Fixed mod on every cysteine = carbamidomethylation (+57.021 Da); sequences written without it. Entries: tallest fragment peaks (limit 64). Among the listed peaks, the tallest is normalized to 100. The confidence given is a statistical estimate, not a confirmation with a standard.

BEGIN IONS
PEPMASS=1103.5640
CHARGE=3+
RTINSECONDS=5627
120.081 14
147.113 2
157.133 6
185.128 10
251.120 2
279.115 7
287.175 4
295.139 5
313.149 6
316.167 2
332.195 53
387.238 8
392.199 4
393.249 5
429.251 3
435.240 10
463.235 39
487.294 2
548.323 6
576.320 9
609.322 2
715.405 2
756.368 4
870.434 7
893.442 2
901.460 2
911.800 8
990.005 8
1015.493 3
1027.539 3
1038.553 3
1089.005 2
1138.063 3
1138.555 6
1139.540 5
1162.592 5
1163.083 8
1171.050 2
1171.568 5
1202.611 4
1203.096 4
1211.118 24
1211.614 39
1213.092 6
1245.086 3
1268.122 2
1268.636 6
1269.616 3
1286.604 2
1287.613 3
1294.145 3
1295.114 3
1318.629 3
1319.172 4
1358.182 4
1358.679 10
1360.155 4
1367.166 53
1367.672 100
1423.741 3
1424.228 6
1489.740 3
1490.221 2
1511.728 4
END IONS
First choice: AIFMIPTNPPPTFRKPELWSDNFTDFVK (probable)
Mass error: -1.2 ppm
Backbone bonds with an ion: 11 of 27
Protein: Serine/threonine-protein kinase 4 (STK4, Q13043)
Organism: Homo sapiens
Observed mass: 3307.670 Da
Labelled peaks:
b3 332.195
b4 463.235
b21-NH3²⁺ 1211.614
y20²⁺ 1211.118
imm F 120.081
a4 435.240
y23-NH3²⁺ 1358.679
b2 185.128
b5 576.320
y7 870.434
internal FM 279.115
a2 157.133
b22-NH3²⁺ 1268.636
internal PTN 313.149
a5 548.323
y3 393.249
y19²⁺ 1162.592
internal PTN-H2O 295.139
internal IFM 392.199
y23-H2O²⁺ 1358.182
y21²⁺ 1268.122
y1 147.113
internal FM-CO 251.120
y5 609.322

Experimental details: The sample was obtained from Homo sapiens. Sample details: extract: whole proteome; method: triplex SILAC (light/medium/heavy), basic reversed-phase fractionation, Q Exactive; silac mix: light lenalidomide 1 uM, medium lenalidomide 10 uM, heavy DMSO; fraction: 10. The proteins were cleaved with trypsin. Fragmentation by HCD.